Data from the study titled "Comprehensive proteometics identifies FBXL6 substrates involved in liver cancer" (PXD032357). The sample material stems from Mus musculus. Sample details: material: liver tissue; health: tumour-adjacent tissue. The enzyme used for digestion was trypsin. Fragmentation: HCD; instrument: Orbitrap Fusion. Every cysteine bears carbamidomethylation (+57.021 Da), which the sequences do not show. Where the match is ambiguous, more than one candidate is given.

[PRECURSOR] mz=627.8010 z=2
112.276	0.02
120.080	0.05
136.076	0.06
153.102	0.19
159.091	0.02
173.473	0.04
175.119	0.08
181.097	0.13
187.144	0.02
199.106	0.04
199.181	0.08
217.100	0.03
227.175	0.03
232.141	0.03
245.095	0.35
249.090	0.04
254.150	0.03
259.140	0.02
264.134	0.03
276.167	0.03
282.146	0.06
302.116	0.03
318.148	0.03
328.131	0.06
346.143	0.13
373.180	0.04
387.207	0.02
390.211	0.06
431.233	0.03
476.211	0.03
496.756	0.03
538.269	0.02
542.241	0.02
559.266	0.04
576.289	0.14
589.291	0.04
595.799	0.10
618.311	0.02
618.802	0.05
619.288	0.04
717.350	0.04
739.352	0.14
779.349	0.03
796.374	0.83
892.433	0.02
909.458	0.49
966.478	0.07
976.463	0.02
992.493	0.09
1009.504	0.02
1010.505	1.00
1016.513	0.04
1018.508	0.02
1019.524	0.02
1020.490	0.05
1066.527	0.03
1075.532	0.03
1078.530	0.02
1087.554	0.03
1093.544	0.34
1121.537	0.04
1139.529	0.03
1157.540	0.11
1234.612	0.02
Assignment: PM[+15.9949]TLGYWNTR 0.99
Mods: oxidation on M2
Molecular formula: C56H83N15O16S
Theoretical neutral mass: 1253.5863 Da
Precursor mass error: +0.9 ppm
Bond coverage: 9 of 9
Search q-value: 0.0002
Protein match: Glutathione S-transferase Mu 3 (Gstm3, P19639)
Protein's organism: Mus musculus
Precursor neutral mass: 1253.587 Da
Order taken from the database: none
Labelled peaks: 136.076 (imm(Y)); 159.091 (imm(W)); 175.119 (y1); 181.097 (b2-CH4SO); 217.100 (a2); 245.095 (b2); 249.090 (int(M[+15.9949]T)); 259.140 (y2-NH3); 276.167 (y2); 282.146 (b3-CH4SO); 318.148 (a3); 328.131 (b3-H2O); 346.143 (b3); 373.180 (y3-NH3); 390.211 (y3); 496.756 (y8-H2O++); 559.266 (y4-NH3); 576.289 (y4); 595.799 (precursor-CH4SO++); 619.288 (precursor-NH3++); 739.352 (y5); 779.349 (y6-NH3); 796.374 (y6); 892.433 (y7-NH3); 909.458 (y7); 992.493 (y8-H2O); 1010.505 (y8); 1093.544 (y9-CH4SO); 1139.529 (y9-H2O); 1157.540 (y9)